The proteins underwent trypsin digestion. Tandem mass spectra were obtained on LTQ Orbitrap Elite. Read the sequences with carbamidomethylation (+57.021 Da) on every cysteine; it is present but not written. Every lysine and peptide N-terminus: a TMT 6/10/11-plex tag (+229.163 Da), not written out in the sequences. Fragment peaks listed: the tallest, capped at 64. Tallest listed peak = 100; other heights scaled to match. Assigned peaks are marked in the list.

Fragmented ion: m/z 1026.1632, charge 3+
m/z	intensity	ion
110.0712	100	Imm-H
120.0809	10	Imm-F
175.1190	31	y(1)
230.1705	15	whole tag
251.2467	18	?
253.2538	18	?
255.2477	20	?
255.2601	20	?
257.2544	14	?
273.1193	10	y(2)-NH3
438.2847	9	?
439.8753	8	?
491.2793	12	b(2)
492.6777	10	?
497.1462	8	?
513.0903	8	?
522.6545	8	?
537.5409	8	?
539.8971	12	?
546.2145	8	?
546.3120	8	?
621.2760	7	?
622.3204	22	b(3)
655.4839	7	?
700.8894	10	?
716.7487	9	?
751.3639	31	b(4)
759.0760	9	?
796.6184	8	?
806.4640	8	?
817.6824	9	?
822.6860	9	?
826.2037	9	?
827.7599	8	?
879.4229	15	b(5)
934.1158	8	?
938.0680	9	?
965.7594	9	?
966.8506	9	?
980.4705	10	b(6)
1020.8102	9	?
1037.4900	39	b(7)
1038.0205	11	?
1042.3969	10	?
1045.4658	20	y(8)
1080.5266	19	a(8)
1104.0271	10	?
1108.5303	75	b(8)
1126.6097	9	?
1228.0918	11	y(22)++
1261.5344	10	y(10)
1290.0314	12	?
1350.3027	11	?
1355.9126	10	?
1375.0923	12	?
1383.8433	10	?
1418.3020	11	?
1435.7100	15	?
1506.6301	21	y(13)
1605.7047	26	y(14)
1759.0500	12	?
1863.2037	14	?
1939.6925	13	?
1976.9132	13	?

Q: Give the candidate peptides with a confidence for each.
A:
1. NFMEQTGAHIIVSSATDMSNFYIDR 99%

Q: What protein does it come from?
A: Insulin-like growth factor 2 mRNA-binding protein 1 (MGAL_10B074132, A0A8B6DGX5), residues 301 to 325.

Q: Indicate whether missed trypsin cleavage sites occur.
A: The peptide contains none.